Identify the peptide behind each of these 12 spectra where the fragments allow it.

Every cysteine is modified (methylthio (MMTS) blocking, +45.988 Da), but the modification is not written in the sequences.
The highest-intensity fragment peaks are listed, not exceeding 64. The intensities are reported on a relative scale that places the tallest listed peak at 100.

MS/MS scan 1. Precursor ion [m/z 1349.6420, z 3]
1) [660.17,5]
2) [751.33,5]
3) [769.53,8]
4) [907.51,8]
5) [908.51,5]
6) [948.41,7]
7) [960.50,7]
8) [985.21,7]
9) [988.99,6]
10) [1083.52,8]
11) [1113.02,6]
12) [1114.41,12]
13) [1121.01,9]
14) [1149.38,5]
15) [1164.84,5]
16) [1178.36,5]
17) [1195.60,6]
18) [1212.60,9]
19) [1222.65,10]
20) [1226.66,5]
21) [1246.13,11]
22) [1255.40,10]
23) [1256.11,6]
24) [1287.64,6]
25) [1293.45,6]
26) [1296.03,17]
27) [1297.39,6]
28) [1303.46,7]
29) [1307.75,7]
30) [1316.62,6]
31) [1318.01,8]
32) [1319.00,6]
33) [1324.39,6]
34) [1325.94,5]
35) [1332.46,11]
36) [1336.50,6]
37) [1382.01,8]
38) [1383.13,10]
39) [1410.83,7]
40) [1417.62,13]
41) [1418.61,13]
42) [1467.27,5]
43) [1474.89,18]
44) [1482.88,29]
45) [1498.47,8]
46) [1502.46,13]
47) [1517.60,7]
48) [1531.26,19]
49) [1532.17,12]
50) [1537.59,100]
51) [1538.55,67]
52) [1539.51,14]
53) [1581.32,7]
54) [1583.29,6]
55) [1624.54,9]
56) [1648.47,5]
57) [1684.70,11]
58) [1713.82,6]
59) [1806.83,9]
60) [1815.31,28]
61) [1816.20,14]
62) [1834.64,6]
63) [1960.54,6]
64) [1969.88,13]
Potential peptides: {"NFGVPNN[+0.9840]EIQVAQGSYSYTGPDGIPVQVTYVADEGGFR": "30%", "NFGVPN[+0.9840]NEIQVAQGSYSYTGPDGIPVQVTYVADEGGFR": "25%", "NFGVPNNEIQVAQ[+0.9840]GSYSYTGPDGIPVQVTYVADEGGFR": "15%", "N[+0.9840]FGVPNNEIQVAQGSYSYTGPDGIPVQVTYVADEGGFR": "5%"}
Fragment ions for the first candidate: y7 at 751.33; y14 at 1537.59; y14²⁺ at 769.53; y18²⁺ at 960.50; y19²⁺ at 988.99; y21²⁺ at 1121.01; y23²⁺ at 1246.13; y25²⁺ at 1318.01; y26²⁺ at 1382.01; y29²⁺ at 1531.26; y34²⁺ at 1815.31; b17 at 1806.83; b18 at 1969.88; b21²⁺ at 1113.02; b24²⁺ at 1255.40; b29²⁺ at 1517.60; b32²⁺ at 1684.70; y10 or b10 at 1114.41; y27²⁺ or b27²⁺ at 1417.62; y14 isotope at 1538.55

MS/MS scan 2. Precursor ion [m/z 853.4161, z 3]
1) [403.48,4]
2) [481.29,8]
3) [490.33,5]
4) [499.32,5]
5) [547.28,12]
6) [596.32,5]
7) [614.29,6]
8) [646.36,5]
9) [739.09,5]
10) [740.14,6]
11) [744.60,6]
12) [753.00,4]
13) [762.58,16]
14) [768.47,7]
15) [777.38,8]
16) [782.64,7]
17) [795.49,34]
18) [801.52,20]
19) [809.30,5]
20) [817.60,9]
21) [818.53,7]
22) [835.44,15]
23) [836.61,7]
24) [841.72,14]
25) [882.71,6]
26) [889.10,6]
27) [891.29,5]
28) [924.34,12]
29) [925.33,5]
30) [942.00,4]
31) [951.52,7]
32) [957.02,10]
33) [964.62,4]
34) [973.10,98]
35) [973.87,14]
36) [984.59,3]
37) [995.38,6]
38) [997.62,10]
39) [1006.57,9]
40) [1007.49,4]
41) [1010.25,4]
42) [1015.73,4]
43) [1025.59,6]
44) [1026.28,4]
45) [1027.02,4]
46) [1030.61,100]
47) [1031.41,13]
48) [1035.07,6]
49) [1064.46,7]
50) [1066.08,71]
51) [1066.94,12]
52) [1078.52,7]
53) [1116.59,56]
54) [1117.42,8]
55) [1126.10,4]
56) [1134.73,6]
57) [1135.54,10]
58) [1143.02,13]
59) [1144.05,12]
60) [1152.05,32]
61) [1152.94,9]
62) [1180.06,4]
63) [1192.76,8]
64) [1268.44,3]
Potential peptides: {"GVVATADPAAAFNGVEAAFMVGSMPR plus a sodium ion in place of a proton (+21.982 Da), site not determined": "90%"}
Fragment ions: y4 at 490.33; y5 at 547.28; y6 at 646.36; y7 at 777.38; y9 at 995.38; y17²⁺ at 889.10; y19²⁺ at 973.10; y20²⁺ at 1030.61; y21²⁺ at 1066.08; y22²⁺ at 1116.59; y23²⁺ at 1152.05; b6 at 499.32; b7 at 614.29; b20²⁺ at 957.02; b21²⁺ at 1006.57; b22²⁺ at 1035.07; b23²⁺ at 1078.52; y23-H2O²⁺ at 1143.02; b6-H2O at 481.29; b10-H2O at 835.44; b21-H2O²⁺ at 997.62; y15²⁺ or b18²⁺ at 817.60; y8 or b11 at 924.34; b10-H2O isotope at 836.61

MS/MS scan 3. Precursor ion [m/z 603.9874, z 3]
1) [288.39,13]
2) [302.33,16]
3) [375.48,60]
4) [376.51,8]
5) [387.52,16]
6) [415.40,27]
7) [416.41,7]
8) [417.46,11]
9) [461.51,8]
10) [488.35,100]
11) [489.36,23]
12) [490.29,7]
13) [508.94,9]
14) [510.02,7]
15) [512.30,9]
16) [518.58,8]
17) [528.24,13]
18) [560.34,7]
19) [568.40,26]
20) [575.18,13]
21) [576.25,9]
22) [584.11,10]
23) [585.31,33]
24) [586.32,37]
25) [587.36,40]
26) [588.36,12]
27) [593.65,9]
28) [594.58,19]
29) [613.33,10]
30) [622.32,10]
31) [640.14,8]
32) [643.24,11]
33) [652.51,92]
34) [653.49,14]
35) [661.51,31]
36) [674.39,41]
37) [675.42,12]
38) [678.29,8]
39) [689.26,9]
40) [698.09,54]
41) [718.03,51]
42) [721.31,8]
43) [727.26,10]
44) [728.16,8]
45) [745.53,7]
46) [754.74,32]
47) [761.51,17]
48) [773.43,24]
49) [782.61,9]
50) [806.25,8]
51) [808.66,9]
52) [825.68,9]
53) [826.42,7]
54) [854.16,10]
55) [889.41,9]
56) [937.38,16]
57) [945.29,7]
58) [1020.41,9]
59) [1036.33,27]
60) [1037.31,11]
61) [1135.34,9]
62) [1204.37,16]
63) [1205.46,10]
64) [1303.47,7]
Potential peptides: {"DGEIIDYMVVSVLSLR isolated at M+1": "99%"}
Fragment ions: y4 at 488.35; y5 at 587.36; y6 at 674.39; y7 at 773.43; y7²⁺ at 387.52; y10²⁺ at 584.11; y12²⁺ at 698.09; y13²⁺ at 754.74; b5 at 528.24; b6 at 643.24; b7 at 806.25; b8 at 937.38; b9 at 1036.33; b9²⁺ at 518.58; b10²⁺ at 568.40; b12²⁺ at 661.51; b13²⁺ at 718.03; b14²⁺ at 761.51; y13-H2O²⁺ at 745.53; b12-H2O²⁺ at 652.51; y4 isotope at 489.36; y5 isotope at 588.36; y6 isotope at 675.42; b9 isotope at 1037.31

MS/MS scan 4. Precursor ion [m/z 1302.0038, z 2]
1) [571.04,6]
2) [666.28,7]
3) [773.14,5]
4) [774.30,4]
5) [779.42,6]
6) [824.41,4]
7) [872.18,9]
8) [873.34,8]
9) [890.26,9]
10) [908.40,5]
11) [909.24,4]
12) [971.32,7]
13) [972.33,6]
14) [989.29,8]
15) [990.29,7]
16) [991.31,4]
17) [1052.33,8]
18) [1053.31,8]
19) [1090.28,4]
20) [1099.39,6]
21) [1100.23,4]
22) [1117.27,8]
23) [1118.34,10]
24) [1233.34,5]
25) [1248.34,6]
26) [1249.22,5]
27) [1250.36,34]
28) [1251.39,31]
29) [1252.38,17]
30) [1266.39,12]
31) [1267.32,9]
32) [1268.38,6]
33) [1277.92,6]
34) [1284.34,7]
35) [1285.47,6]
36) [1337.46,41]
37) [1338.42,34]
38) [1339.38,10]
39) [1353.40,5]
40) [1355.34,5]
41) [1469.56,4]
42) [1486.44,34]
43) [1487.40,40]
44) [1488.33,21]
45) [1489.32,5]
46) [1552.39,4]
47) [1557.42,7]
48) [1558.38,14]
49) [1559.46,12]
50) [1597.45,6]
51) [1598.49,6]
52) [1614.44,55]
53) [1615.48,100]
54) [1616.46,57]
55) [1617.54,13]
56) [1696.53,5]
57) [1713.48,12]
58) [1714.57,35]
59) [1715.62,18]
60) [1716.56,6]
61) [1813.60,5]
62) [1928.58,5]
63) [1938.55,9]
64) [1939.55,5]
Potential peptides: {"EFCYSDVVGACSPTGSELANCNAK": "90%"}
Fragment ions: y6 at 666.28; y8 at 908.40; y10 at 1052.33; y12 at 1250.36; y13 at 1337.46; y14 at 1486.44; y15 at 1557.42; y16 at 1614.44; y17 at 1713.48; b7 at 890.26; b8 at 989.29; b10 at 1117.27; b11 at 1266.39; b12 at 1353.40; y12-NH3 at 1233.34; y14-NH3 at 1469.56; y16-NH3 at 1597.45; y17-NH3 at 1696.53; b4-H2O at 571.04; b6-H2O at 773.14; b7-H2O at 872.18; b8-H2O at 971.32; b10-H2O at 1099.39; b11-H2O at 1248.34; b10-H2O isotope at 1100.23; b11-H2O isotope at 1249.22; y12 isotope at 1251.39; b11 isotope at 1267.32; y13 isotope at 1338.42; y14 isotope at 1487.40; y16-NH3 isotope at 1598.49

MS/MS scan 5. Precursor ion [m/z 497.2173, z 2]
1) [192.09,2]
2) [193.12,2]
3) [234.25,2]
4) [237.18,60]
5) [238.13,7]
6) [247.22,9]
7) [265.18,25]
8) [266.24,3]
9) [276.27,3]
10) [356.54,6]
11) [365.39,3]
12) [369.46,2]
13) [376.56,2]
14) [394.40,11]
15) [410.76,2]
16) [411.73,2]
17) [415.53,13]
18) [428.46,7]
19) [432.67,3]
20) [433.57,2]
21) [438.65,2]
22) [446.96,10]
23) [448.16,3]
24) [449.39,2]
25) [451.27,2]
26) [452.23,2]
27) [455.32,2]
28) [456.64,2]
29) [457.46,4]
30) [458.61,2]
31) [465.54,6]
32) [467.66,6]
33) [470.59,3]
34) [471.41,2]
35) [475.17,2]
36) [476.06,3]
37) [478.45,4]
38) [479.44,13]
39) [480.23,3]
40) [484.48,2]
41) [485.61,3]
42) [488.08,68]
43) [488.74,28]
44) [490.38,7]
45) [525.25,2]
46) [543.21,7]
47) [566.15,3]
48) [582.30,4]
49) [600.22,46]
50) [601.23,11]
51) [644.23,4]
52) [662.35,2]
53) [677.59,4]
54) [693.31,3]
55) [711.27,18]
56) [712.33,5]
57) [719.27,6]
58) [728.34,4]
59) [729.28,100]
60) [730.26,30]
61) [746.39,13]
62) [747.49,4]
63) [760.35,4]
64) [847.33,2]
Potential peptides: {"TYEGN[+0.9840]GHSK": "99%"}
Fragment ions: y2 at 234.25; y5 at 543.21; y6 at 600.22; y7 at 729.28; y8²⁺ at 446.96; b2 at 265.18; b3 at 394.40; b4 at 451.27; b5 at 566.15; b7 at 760.35; b8 at 847.33; y6-H2O at 582.30; y7-H2O at 711.27; b2-H2O at 247.22; a2 at 237.18; precursor-H2O²⁺ at 488.08; y6 isotope at 601.23; y7 isotope at 730.26

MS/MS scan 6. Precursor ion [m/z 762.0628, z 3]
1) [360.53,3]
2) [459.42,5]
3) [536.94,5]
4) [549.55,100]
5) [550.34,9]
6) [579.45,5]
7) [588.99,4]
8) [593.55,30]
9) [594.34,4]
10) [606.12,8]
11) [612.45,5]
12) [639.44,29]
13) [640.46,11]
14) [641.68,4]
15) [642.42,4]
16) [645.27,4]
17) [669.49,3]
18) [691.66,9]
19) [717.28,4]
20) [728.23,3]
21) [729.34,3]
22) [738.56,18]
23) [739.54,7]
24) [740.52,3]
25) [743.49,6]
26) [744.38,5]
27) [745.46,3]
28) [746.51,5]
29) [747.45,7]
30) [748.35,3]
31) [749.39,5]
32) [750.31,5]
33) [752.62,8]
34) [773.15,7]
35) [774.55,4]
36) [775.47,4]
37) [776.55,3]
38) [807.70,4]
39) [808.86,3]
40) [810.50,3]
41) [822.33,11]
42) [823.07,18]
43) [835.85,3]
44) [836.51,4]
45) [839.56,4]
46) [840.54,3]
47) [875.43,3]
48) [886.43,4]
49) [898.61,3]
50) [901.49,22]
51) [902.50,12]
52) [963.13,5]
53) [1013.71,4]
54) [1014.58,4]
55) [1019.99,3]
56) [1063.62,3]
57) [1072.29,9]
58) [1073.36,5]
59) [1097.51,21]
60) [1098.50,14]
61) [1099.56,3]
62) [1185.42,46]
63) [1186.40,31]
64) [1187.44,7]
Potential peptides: {"EGFEHLDPFIPVYVPALNPK isolated at M+2": "75%", "EGFEHLDPFIPVYVPALN[+0.9840]PK isolated at M+1": "15%"}
Fragment ions for the first candidate: y6 at 639.44; y7 at 738.56; y8 at 901.49; y10 at 1097.51; y10²⁺ at 549.55; b9 at 1072.29; b10 at 1185.42; b10²⁺ at 593.55; b12²⁺ at 691.66; b14²⁺ at 822.33; b17²⁺ at 963.13; b18²⁺ at 1019.99; y6 isotope at 640.46; y7 isotope at 739.54; y8 isotope at 902.50; b9 isotope at 1073.36; y10 isotope at 1098.50; b10 isotope at 1186.40

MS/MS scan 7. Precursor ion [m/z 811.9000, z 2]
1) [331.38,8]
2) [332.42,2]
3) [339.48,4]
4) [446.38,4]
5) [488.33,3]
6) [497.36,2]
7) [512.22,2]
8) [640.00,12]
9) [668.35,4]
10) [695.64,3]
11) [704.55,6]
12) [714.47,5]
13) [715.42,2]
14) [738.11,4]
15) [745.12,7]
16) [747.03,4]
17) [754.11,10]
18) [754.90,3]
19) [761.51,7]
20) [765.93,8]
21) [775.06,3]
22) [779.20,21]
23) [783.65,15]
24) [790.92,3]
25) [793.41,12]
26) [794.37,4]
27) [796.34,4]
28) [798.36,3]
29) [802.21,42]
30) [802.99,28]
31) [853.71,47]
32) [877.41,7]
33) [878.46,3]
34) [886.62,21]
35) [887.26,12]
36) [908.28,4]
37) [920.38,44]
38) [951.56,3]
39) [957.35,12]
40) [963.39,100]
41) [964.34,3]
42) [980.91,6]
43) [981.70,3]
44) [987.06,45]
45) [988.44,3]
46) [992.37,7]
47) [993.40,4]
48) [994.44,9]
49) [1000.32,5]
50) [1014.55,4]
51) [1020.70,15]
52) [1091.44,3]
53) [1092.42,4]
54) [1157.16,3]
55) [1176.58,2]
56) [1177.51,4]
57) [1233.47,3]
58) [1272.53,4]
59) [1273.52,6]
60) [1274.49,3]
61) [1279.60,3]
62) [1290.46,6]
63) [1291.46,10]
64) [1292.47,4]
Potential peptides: {"DVETGKDYPEVLEK isolated at M+1": "99%"}
Fragment ions: y4 at 488.33; y6 at 714.47; y7 at 877.41; y8 at 992.37; y10 at 1177.51; y11²⁺ at 640.00; y13²⁺ at 754.11; b8 at 908.28; b11 at 1233.47; b9-NH3 at 988.44; precursor-H2O²⁺ at 802.21; y6 isotope at 715.42; y7 isotope at 878.46; y8 isotope at 993.40

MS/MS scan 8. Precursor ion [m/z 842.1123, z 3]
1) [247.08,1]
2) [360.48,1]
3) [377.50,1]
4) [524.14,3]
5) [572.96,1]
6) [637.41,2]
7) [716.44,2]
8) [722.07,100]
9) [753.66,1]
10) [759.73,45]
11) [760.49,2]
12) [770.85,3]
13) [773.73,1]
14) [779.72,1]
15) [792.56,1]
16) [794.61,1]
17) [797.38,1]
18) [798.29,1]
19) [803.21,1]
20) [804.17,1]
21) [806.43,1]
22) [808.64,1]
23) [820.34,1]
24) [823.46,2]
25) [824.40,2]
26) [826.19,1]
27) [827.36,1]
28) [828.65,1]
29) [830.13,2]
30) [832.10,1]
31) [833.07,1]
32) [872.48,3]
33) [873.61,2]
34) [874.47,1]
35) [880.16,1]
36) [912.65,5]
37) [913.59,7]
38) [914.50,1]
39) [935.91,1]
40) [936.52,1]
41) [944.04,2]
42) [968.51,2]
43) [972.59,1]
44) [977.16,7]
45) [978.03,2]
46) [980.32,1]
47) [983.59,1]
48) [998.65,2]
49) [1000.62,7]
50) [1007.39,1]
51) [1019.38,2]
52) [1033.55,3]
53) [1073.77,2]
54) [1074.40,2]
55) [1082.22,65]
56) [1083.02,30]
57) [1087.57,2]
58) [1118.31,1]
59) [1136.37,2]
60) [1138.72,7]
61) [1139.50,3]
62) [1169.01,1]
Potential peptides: {"VFLPIQNQDAFMVFPMLMRPK isolated at M+2": "90%"}
Fragment ions: y7 at 872.48; y16²⁺ at 977.16; y17²⁺ at 1033.55; y18²⁺ at 1082.22; y18³⁺ at 722.07; y19²⁺ at 1138.72; y19³⁺ at 759.73; b11²⁺ at 637.41

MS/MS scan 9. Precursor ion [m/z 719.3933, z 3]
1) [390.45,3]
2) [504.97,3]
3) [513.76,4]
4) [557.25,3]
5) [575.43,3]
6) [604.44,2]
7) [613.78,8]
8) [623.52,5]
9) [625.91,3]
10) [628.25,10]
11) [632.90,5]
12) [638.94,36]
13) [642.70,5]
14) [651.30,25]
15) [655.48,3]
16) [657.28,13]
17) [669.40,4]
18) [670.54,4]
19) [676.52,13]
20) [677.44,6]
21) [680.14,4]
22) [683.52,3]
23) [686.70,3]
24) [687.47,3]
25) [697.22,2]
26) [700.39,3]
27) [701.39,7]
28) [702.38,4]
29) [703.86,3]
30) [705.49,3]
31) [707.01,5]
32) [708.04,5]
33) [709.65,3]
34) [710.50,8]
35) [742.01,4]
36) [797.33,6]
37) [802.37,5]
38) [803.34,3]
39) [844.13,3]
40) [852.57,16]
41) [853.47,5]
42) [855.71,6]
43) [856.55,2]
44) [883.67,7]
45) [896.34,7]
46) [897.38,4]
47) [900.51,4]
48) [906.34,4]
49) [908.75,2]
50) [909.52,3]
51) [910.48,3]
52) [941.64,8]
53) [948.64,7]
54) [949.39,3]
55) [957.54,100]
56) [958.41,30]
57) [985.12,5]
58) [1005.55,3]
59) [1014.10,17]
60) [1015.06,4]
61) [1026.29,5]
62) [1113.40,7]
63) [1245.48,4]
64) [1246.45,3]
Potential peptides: {"KLPISENKPEISNSIDGVSK isolated at M+1": "95%"}
Fragment ions: y7 at 705.49; y9 at 906.34; y12 at 1245.48; y12²⁺ at 623.52; y16²⁺ at 852.57; y18²⁺ at 957.54; y18³⁺ at 638.94; y19²⁺ at 1014.10; y19³⁺ at 676.52; b8 at 910.48; b6-NH3 at 651.30; y12 isotope at 1246.45

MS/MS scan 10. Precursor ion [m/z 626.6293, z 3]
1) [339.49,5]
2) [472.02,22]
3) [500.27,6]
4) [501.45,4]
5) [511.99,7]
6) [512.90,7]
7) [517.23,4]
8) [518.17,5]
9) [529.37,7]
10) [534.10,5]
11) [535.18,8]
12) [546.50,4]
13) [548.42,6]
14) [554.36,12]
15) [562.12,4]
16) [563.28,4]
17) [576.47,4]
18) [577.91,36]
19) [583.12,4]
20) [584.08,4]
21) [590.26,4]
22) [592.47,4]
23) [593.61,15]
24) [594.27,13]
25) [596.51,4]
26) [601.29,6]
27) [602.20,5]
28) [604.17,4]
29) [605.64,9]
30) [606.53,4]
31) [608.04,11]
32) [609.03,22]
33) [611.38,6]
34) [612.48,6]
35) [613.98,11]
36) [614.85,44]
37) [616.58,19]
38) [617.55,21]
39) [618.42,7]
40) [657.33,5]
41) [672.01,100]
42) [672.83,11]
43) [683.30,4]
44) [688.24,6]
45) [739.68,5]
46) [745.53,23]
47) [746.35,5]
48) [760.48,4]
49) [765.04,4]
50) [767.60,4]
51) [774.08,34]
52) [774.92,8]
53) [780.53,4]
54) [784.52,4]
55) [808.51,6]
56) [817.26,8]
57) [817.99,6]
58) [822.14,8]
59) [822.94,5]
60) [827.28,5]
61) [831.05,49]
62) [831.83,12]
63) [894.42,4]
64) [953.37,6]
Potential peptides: {"TDNGFTSPDGQSREPIR isolated at M+1": "95%"}
Fragment ions: y8²⁺ at 472.02; y10²⁺ at 577.91; y12²⁺ at 672.01; y13²⁺ at 745.53; y14²⁺ at 774.08; y15²⁺ at 831.05; y15³⁺ at 554.36; b5 at 535.18; b5-H2O at 517.23

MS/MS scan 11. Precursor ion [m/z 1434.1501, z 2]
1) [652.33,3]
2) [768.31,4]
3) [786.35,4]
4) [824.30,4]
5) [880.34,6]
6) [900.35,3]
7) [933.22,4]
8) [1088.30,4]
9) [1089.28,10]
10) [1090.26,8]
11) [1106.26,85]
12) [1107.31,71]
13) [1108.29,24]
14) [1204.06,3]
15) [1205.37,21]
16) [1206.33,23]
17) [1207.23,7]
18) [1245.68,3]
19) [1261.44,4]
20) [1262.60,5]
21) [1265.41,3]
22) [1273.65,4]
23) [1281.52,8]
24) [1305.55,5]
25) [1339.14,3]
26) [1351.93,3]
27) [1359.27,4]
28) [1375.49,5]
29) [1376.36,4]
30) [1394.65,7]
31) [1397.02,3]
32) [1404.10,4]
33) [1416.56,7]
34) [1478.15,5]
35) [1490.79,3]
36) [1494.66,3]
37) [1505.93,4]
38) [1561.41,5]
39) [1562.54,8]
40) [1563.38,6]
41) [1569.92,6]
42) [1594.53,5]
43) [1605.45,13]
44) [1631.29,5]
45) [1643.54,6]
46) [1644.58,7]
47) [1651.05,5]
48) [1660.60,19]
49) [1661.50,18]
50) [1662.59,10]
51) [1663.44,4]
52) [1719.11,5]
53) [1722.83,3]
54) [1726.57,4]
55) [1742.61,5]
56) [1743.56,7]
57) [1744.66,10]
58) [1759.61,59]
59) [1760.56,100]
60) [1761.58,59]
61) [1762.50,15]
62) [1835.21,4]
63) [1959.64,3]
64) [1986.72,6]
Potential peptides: {"TCDIKDPSQNIN[+0.9840]WVVPEGGGGPAYNGM isolated at M+1": "60%", "TCDIKDPSQN[+0.9840]INWVVPEGGGGPAYNGM isolated at M+1": "20%", "TCDIKDPSQ[+0.9840]NINWVVPEGGGGPAYNGM isolated at M+1": "5%"}
Fragment ions for the first candidate: y10 at 880.34; y12 at 1106.26; y13 at 1205.37; y16 at 1605.45; b11 at 1261.44; b13 at 1562.54; b15 at 1760.56; b17 at 1986.72; y12-H2O at 1088.30; y12-NH3 at 1089.28; b14-H2O at 1643.54; b14-NH3 at 1644.58; b15-H2O at 1742.61; b15-NH3 at 1743.56; y12-NH3 isotope at 1090.26; y12 isotope at 1107.31; b13 isotope at 1563.38; b15-NH3 isotope at 1744.66; b15 isotope at 1761.58

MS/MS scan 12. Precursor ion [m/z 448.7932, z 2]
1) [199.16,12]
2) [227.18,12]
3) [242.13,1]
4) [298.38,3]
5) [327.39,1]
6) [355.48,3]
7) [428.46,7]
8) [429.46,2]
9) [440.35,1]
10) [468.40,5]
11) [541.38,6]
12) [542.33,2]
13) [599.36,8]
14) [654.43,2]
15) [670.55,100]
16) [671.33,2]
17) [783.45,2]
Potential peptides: {"AGLILPVGR isolated at M+1": "75%", "IIAPELLK": "10%"}
Fragment ions for the first candidate: y4 at 428.46; y5 at 541.38; b3 at 242.13; b4 at 355.48; b5 at 468.40; y4 isotope at 429.46; y5 isotope at 542.33

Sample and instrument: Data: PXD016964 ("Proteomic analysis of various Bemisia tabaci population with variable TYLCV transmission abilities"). Organism(s): Bemisia tabaci. For digestion, trypsin was used. MS instrument: LTQ Orbitrap Velos. Fragment m/z values are accurate only to about 0.5.